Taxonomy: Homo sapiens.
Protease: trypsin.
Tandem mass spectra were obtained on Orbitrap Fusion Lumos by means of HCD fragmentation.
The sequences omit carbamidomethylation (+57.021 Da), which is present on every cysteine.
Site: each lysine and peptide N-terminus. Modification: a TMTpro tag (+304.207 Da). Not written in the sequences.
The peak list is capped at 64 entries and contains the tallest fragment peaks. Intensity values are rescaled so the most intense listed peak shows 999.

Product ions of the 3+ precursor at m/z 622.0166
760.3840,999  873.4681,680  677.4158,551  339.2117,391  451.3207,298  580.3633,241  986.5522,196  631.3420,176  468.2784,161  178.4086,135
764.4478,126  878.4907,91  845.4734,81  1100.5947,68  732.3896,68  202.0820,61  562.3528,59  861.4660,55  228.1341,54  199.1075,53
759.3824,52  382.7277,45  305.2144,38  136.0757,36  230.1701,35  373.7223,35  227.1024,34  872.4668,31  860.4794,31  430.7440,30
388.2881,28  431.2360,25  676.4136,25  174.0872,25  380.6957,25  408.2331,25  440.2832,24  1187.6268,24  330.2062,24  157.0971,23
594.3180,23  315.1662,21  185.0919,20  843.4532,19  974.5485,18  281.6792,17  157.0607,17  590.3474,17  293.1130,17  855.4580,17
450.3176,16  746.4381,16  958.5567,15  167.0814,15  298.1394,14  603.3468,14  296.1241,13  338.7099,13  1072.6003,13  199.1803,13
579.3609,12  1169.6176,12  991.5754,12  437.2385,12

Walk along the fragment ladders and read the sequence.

Precursor neutral mass is 1863.028 Da (m/z 622.0166, charge state 3+).

y-ion series, C-terminus onward, starting at 19.018 (water plus a proton):
y1 451.3207: +432.3029 = K(+304.21)
y2 580.3633: +129.0426 = E
y3 677.4158: +97.0525 = P
y4 764.4478: +87.0320 = S
y5 878.4907: +114.0429 = N
y6 991.5754: +113.0847 = L/I
The whole peptide (MH+) lies 872.46 above the last y ion, matching a stretch of undetermined residues

b series, read from the N-terminus, starting from a proton (1.007):
b1 468.2784: +467.2711 = Y with the terminal +304.21
b2 631.3420: +163.0636 = Y
b3 760.3840: +129.0420 = E
b4 873.4681: +113.0841 = L/I
b5 986.5522: +113.0841 = L/I
b6 1100.5947: +114.0425 = N
b7 1187.6268: +87.0321 = S
Taking water and the last b ion from MH+ leaves 658.40 = a stretch of undetermined residues

Calculated mass 1863.028 Da; matched peptide YYEILNSPEK. The mass differences alone cannot distinguish L from I.

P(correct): 0.99
Interpreted peaks: 136.08 -> immonium Y; 157.10 -> int(SP-CO); 167.08 -> int(SP-H2O); 174.09 -> int(NS-CO); 185.09 -> int(SP); 199.11 -> int(PE-CO); 202.08 -> int(NS); 227.10 -> int(PE); 228.13 -> int(LN); 281.68 -> y_2-H2O^2; 293.11 -> int(YE); 305.21 -> tag ion; 315.17 -> int(LNS); 330.21 -> y_3-H2O^2; 339.21 -> y_3^2; 373.72 -> y_4-H2O^2; 382.73 -> y_4^2; 430.74 -> y_5-H2O^2; 431.24 -> y_5-NH3^2; 440.28 -> a_1; 451.32 -> y_1; 468.28 -> b_1; 562.35 -> y_2-H2O; 580.36 -> y_2; 603.35 -> a_2; 631.34 -> b_2; 677.42 -> y_3; 732.39 -> a_3; 746.44 -> y_4-H2O; 760.38 -> b_3; 764.45 -> y_4; 845.47 -> a_4; 855.46 -> b_4-H2O; 860.48 -> y_5-H2O; 861.47 -> y_5-NH3; 873.47 -> b_4; 878.49 -> y_5; 958.56 -> a_5; 974.55 -> y_6-NH3; 986.55 -> b_5; 991.58 -> y_6; 1072.60 -> a_6; 1100.59 -> b_6; 1169.62 -> b_7-H2O; 1187.63 -> b_7